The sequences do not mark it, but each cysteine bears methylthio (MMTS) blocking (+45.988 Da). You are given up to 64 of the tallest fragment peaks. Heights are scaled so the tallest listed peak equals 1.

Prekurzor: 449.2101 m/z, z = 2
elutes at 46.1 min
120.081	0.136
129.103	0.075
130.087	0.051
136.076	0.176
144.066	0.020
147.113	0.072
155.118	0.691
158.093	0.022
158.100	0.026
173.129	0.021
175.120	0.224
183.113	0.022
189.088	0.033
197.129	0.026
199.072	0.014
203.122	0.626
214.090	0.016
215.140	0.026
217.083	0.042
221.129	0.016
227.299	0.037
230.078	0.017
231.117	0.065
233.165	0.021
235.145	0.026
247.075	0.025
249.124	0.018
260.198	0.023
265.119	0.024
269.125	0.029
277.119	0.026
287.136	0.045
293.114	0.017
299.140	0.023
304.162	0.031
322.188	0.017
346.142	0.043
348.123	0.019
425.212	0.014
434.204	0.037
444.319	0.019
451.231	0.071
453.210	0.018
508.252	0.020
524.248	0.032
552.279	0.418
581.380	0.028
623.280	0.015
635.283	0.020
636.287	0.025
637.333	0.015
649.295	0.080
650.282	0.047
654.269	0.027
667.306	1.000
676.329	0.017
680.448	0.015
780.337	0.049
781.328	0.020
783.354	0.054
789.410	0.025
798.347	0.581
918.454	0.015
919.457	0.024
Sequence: VMDTFER (prob. 0.99)
Molecular formula: C38H60N10O13S; Cleavages seen: 6 of 6; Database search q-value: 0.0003; Order not fixed by the main ion series: none
Assignments:
120.081	0.136 [immonium F]
129.103	0.075 [?]
130.087	0.051 [?]
136.076	0.176 [?]
144.066	0.020 [?]
147.113	0.072 [?]
155.118	0.691 [?]
158.093	0.022 [y1-NH3]
158.100	0.026 [?]
173.129	0.021 [?]
175.120	0.224 [y1]
183.113	0.022 [?]
189.088	0.033 [internal DT-CO]
197.129	0.026 [?]
199.072	0.014 [internal DT-H2O]
203.122	0.626 [a2]
214.090	0.016 [?]
215.140	0.026 [?]
217.083	0.042 [internal DT]
221.129	0.016 [internal TF-CO]
227.299	0.037 [?]
230.078	0.017 [?]
231.117	0.065 [b2]
233.165	0.021 [?]
235.145	0.026 [?]
247.075	0.025 [internal MD]
249.124	0.018 [internal TF]
260.198	0.023 [?]
265.119	0.024 [?]
269.125	0.029 [?]
277.119	0.026 [internal FE]
287.136	0.045 [y2-NH3]
293.114	0.017 [?]
299.140	0.023 [?]
304.162	0.031 [y2]
322.188	0.017 [?]
346.142	0.043 [b3]
348.123	0.019 [internal MDT]
425.212	0.014 [?]
434.204	0.037 [y3-NH3]
444.319	0.019 [?]
451.231	0.071 [y3]
453.210	0.018 [?]
508.252	0.020 [?]
524.248	0.032 [?]
552.279	0.418 [y4]
581.380	0.028 [?]
623.280	0.015 [?]
635.283	0.020 [?]
636.287	0.025 [?]
637.333	0.015 [?]
649.295	0.080 [y5-H2O]
650.282	0.047 [y5-NH3]
654.269	0.027 [?]
667.306	1.000 [y5]
676.329	0.017 [?]
680.448	0.015 [?]
780.337	0.049 [y6-H2O]
781.328	0.020 [?]
783.354	0.054 [?]
789.410	0.025 [?]
798.347	0.581 [y6]
918.454	0.015 [?]
919.457	0.024 [?]

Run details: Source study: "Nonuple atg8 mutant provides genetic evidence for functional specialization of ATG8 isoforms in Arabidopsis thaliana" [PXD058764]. The sample is from Arabidopsis thaliana. Sample details: strain: Col-0; material: seedlings, 7-day-old; extract: streptavidin pull-down of biotinylated proteins, on-bead trypsin digest. Protein digestion was performed with trypsin. Instrument: Orbitrap Exploris 480, HCD.